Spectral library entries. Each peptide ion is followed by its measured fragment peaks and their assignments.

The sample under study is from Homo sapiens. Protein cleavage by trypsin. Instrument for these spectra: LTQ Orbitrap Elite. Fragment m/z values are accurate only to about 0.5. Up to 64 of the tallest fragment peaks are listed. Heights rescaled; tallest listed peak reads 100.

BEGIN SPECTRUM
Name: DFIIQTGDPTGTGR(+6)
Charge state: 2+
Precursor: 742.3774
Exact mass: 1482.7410
{235.1, 5} a2
{255.2, 4}
{263.1, 11} b2
{376.2, 20} b3
{396.4, 4} y4
{466.3, 6}
{467.3, 5}
{468.3, 6}
{483.4, 5}
{489.3, 15} b4
{511.2, 14}
{512.3, 7}
{534.5, 6}
{539.4, 5}
{546.0, 13} y11-H2O²⁺
{555.0, 11} y11²⁺
{594.4, 30} y6
{596.3, 6}
{602.5, 6} y12-H2O²⁺
{605.2, 11}
{611.4, 6} y12²⁺
{617.5, 9} b5
{628.3, 7}
{633.4, 7}
{676.2, 14}
{680.9, 24}
{710.0, 44}
{718.6, 25} b6
{723.6, 22}
{724.8, 64}
{729.9, 29}
{732.9, 100} parent-H2O²⁺
{766.5, 32} y8
{775.8, 29}
{783.4, 9}
{812.0, 19}
{813.7, 25}
{850.4, 13}
{852.5, 11}
{867.5, 31} y9
{868.7, 10} y9 M+1
{869.6, 10}
{873.9, 11}
{890.4, 11} b8
{908.3, 11}
{932.6, 15}
{941.0, 9}
{977.5, 13} y10-H2O
{978.7, 14}
{989.8, 9}
{995.6, 31} y10
{996.6, 11} y10 M+1
{997.8, 9}
{1016.7, 6}
{1031.3, 5}
{1081.6, 5}
{1082.5, 4}
{1090.6, 4} y11-H2O
{1108.7, 17} y11
{1209.7, 5}
{1210.6, 12}
{1211.7, 4}
{1213.8, 4}
{1246.7, 4} b12
END SPECTRUM
Match probability: 99%

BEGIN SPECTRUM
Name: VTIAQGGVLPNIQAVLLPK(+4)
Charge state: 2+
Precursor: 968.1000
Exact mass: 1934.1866
{513.4, 7} b5
{573.3, 5}
{591.2, 6}
{597.3, 7}
{609.3, 11} b7-H2O
{610.3, 6}
{640.4, 5}
{707.4, 6}
{708.4, 12} b8-H2O
{709.5, 11}
{711.2, 6}
{722.4, 6}
{723.1, 8}
{726.4, 16} b8
{727.4, 7} b8 M+1
{767.9, 6}
{804.3, 7}
{811.7, 11} y16²⁺
{821.4, 30}
{822.4, 15}
{839.5, 26} b9
{840.6, 15} b9 M+1
{876.0, 8}
{905.5, 11}
{918.7, 15} y18²⁺
{923.4, 11}
{924.7, 10}
{932.4, 9}
{940.4, 10}
{949.5, 42}
{950.6, 25}
{1058.3, 6}
{1072.5, 9}
{1092.6, 23}
{1093.7, 43}
{1094.7, 34}
{1095.7, 22}
{1096.7, 100} y10
{1097.7, 36} y10 M+1
{1158.4, 36}
{1193.5, 13}
{1194.5, 11}
{1206.7, 15}
{1207.7, 17}
{1208.8, 16}
{1209.8, 58} y11
{1210.8, 27} y11 M+1
{1251.0, 7}
{1270.1, 29}
{1301.3, 5}
{1309.8, 5}
{1313.4, 28}
{1314.5, 6}
{1362.9, 7} b14
{1364.0, 6} b14 M+1
{1365.9, 14} y13
{1421.0, 9}
{1422.0, 6}
{1423.0, 18} y14
{1423.9, 6} y14 M+1
{1574.9, 8} b16
{1688.0, 10} b17
{1689.0, 8} b17 M+1
{1689.8, 8}
END SPECTRUM
Match probability: 99%

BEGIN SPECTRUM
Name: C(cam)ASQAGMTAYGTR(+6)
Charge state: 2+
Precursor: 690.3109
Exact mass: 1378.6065
{203.9, 4}
{231.9, 9} b2
{247.9, 4}
{282.0, 4} y2
{319.1, 7} b3
{339.1, 18} y3
{340.2, 3}
{375.2, 5}
{390.0, 3}
{412.1, 4}
{413.1, 8}
{429.2, 5} b4-H2O
{447.2, 8} b4
{448.3, 5}
{464.1, 6}
{500.2, 9} b5-H2O
{501.2, 16} b5-NH3
{502.2, 29} y4
{503.2, 8} y4 M+1
{518.1, 23} b5
{558.2, 9} b6-NH3
{566.5, 47}
{573.3, 22} y5
{574.3, 7} y5 M+1
{575.5, 14}
{577.3, 8}
{659.2, 18}
{672.4, 48}
{673.4, 48}
{674.3, 39} y6
{675.4, 22} y6 M+1
{680.9, 23}
{681.5, 100} parent-H2O²⁺
{682.4, 12}
{737.3, 3}
{753.6, 4}
{789.3, 5} b8-H2O
{790.3, 4}
{800.3, 5}
{805.5, 15} y7
{806.4, 5} y7 M+1
{807.4, 6} b8
{860.4, 7} b9-H2O
{861.3, 8} b9-NH3
{862.4, 79} y8
{863.5, 25} y8 M+1
{864.4, 10}
{874.5, 4}
{878.4, 11} b9
{922.0, 3}
{933.5, 38} y9
{934.5, 16} y9 M+1
{935.6, 6}
{1023.4, 5} b10-H2O
{1041.4, 8} b10
{1042.5, 5} b10 M+1
{1061.4, 10} y10
{1062.7, 5}
{1131.5, 17} y11-NH3
{1132.6, 11} y11-NH3 M+1
{1148.5, 19} y11
{1149.6, 12} y11 M+1
{1150.6, 4}
{1182.6, 4} b12-NH3
END SPECTRUM
Match probability: 99%

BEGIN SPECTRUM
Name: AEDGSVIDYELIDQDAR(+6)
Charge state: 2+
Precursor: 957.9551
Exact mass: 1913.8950
{367.3, 5} y3
{495.2, 16} y4
{541.2, 16} b6-H2O
{559.2, 9} b6
{609.2, 5}
{610.3, 74} y5
{611.4, 12} y5 M+1
{654.2, 8} b7-H2O
{672.3, 11} b7
{722.5, 5}
{723.4, 38} y6
{724.3, 10} y6 M+1
{739.3, 7}
{756.3, 7}
{787.4, 12} b8
{801.2, 5}
{835.6, 5}
{836.5, 42} y7
{837.5, 10} y7 M+1
{849.8, 5}
{855.3, 7}
{856.4, 5}
{858.3, 6}
{914.5, 7}
{917.7, 7}
{932.4, 9} b9-H2O
{939.5, 21}
{940.5, 11}
{947.7, 12}
{965.5, 24} y8
{966.5, 10} y8 M+1
{986.5, 5}
{1061.6, 13}
{1079.5, 8} b10
{1080.5, 5} b10 M+1
{1095.6, 5}
{1096.5, 7}
{1099.7, 9}
{1128.6, 38} y9
{1129.6, 14} y9 M+1
{1174.5, 11} b11-H2O
{1175.5, 6}
{1192.5, 18} b11
{1193.6, 7} b11 M+1
{1225.5, 11} y10-H2O
{1226.6, 15} y10-NH3
{1227.6, 5} y10-NH3 M+1
{1242.6, 6}
{1243.6, 100} y10
{1244.6, 34} y10 M+1
{1287.6, 7} b12-H2O
{1288.6, 9}
{1305.5, 27} b12
{1306.6, 14} b12 M+1
{1355.6, 7}
{1356.7, 80} y11
{1357.7, 31} y11 M+1
{1420.6, 10} b13
{1442.6, 6}
{1443.7, 7}
{1455.8, 14} y12
{1456.9, 7} y12 M+1
{1556.7, 7}
{1663.7, 5} b15
END SPECTRUM
Match probability: 99%

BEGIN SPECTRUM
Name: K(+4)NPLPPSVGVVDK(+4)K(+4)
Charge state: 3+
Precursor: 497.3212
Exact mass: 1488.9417
{163.1, 3}
{171.1, 2}
{173.1, 2}
{174.1, 2}
{181.1, 5}
{199.1, 3}
{200.1, 3}
{201.1, 4}
{202.1, 4}
{212.1, 3}
{213.1, 2}
{217.2, 20}
{218.2, 2}
{229.2, 2}
{230.1, 4} b2-NH3
{234.2, 3}
{245.2, 15}
{246.2, 2}
{247.2, 3} b2
{262.2, 4}
{281.2, 4}
{282.2, 5}
{283.3, 15} y2
{304.0, 7}
{333.4, 9}
{344.3, 11} b3
{347.7, 8}
{361.3, 29}
{394.2, 9}
{401.5, 9}
{403.0, 17}
{447.1, 18}
{457.3, 18} b4
{478.4, 17}
{479.3, 95} y4-H2O
{480.3, 25} y4-H2O M+1
{485.2, 41}
{488.1, 100}
{517.5, 34} y10²⁺
{554.4, 6} b5
{572.5, 13}
{595.0, 9}
{604.4, 11} b12²⁺
{605.4, 40}
{606.4, 13}
{613.7, 7}
{622.6, 38} y12²⁺
{653.5, 20} y6
{670.7, 9} b13²⁺ or y13-H2O²⁺
{676.4, 10}
{679.7, 35} y13²⁺
{720.5, 8} b7-H2O
{738.5, 7} b7
{751.5, 11}
{752.5, 6}
{792.6, 6}
{793.5, 4}
{794.5, 4}
{804.4, 5}
{819.5, 3} b8-H2O
{822.5, 3}
{837.5, 3} b8
{839.6, 3} y8
{1033.7, 6} y10
END SPECTRUM
Match probability: 99%

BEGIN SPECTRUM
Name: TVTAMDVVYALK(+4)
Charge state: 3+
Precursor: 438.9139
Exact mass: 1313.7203
{135.9, 2}
{151.2, 2} y1
{153.0, 2}
{173.0, 9} a2
{181.1, 3}
{187.2, 2}
{201.0, 13} b2
{202.0, 2}
{213.0, 3}
{215.2, 4}
{219.2, 3}
{221.0, 2}
{225.0, 3}
{227.1, 2}
{229.0, 3}
{230.3, 2}
{239.1, 2}
{247.1, 5}
{248.0, 4}
{249.6, 5}
{259.0, 6}
{264.1, 8} y2
{297.5, 13}
{299.2, 29} y5²⁺
{335.1, 12} y3
{345.7, 18}
{346.9, 14}
{348.8, 20} y6²⁺
{359.6, 28} b7²⁺
{409.2, 67} b8²⁺
{410.2, 30}
{420.1, 29}
{421.1, 100}
{423.4, 27}
{429.3, 38}
{432.4, 23}
{490.6, 11} b9²⁺
{494.3, 16}
{495.3, 14}
{497.3, 14}
{498.3, 75} y4
{499.1, 8} y4 M+1
{544.2, 13}
{556.8, 13}
{557.8, 29} y10²⁺
{593.4, 13}
{594.4, 11}
{597.3, 61} y5
{619.2, 56} b6
{620.2, 12} b6 M+1
{621.2, 10}
{665.4, 5}
{692.4, 3}
{694.5, 3}
{696.5, 5} y6
{700.3, 11} b7-H2O
{718.3, 33} b7
{719.4, 6} b7 M+1
{720.3, 5}
{799.4, 3} b8-H2O
{808.4, 3}
{811.4, 5} y7
{817.4, 6} b8
{942.7, 2}
END SPECTRUM
Match probability: 99%